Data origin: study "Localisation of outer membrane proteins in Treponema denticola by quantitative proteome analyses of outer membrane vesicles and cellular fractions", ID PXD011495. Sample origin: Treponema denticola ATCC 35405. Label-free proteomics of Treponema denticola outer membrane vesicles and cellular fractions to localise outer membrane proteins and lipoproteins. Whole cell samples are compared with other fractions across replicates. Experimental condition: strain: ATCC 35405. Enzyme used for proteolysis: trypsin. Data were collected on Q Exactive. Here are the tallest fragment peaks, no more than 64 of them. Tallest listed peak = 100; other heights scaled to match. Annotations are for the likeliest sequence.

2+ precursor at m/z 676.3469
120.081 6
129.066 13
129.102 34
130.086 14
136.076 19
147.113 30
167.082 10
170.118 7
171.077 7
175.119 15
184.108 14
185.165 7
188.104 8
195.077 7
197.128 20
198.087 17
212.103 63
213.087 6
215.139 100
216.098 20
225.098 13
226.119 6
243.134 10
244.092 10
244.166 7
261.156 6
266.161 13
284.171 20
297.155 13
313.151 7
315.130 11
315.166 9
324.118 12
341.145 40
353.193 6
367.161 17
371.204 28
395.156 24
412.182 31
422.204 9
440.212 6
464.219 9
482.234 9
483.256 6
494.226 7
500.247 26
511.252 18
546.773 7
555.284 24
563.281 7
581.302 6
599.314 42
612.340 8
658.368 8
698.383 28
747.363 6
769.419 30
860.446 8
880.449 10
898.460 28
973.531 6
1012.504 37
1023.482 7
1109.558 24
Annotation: y1 at 147.113 | y2 at 284.171 | y3 at 371.204 | y4 at 500.247 | y5 at 599.314 | y6 at 698.383 | y7 at 769.419 | y8 at 898.460 | y9 at 1012.504 | y10 at 1109.558 | y10^2 at 555.284 | b2 at 243.134 | y1-18 at 129.102 | y1-17 at 130.086 | y2-18 at 266.161 | y3-18 at 353.193 | y4-18 at 482.234 | y5-18 at 581.302 | y8-18 at 880.449 | y10-17^2 at 546.773 | a2 at 215.139 | PN-28 internal at 184.108 | PN internal at 212.103 | NE-28 internal at 216.098 | SH internal at 225.098 | NE internal at 244.092 | NEA internal at 315.130 | PNE internal at 341.145 | PNEA internal at 412.182 | PNEAV internal at 511.252
Call: EIPNEAVVESHK - 99%
PTMs: none; Formula: C58H94N16O21; Monoisotopic mass: 1350.6779 Da; Bonds covered: 10 of 11; From protein: Proline--tRNA ligase (proS, Q73KJ8); Location: 13-24; Species: Treponema denticola; Precursor neutral mass: 1350.679 Da; Order not fixed by the main ion series: E1-I2